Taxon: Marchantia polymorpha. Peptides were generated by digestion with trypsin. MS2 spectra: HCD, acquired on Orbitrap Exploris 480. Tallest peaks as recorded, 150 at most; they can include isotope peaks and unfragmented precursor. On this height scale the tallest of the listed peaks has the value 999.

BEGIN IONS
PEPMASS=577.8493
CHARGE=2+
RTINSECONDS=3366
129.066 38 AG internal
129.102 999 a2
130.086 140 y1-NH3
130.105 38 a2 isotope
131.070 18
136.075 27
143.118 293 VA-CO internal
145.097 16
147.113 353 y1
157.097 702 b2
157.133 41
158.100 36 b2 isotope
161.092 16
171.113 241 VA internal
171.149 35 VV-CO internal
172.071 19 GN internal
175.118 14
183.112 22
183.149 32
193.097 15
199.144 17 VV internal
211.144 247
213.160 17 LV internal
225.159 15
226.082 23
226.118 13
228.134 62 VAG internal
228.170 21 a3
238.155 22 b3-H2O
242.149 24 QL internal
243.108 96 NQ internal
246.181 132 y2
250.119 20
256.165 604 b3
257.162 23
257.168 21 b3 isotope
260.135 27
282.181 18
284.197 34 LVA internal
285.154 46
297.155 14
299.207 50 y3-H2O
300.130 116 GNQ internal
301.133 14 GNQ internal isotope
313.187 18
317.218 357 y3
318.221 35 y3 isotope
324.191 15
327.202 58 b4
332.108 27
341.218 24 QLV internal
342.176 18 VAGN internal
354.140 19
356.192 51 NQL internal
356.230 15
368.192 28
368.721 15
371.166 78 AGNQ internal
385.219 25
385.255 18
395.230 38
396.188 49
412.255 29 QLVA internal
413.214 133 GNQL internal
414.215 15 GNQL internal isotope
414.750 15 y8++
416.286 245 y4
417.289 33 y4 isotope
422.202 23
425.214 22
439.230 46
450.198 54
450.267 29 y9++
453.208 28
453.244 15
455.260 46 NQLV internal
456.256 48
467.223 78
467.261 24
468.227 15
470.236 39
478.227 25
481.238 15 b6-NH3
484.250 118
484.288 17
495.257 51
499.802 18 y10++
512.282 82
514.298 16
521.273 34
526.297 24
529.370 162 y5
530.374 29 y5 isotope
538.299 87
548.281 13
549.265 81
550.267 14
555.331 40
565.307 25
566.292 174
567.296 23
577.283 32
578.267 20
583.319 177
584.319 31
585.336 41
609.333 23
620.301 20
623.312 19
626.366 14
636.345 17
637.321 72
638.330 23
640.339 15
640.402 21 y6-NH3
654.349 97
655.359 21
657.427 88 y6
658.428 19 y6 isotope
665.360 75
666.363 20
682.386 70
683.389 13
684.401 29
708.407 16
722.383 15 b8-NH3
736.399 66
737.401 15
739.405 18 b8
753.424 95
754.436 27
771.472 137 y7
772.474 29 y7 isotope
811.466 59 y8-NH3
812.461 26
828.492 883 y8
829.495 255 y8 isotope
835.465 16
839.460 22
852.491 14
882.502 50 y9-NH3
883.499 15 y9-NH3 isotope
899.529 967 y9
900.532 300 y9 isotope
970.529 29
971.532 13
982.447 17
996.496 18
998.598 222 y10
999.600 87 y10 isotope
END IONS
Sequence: GVVAGNQLVAVK
Estimated probability: 0.99
Mods: none | Theoretical neutral mass: 1153.6819 Da | Explained intensity: 72% | Protein's organism: Marchantia polymorpha | Measured neutral mass: 1153.684 Da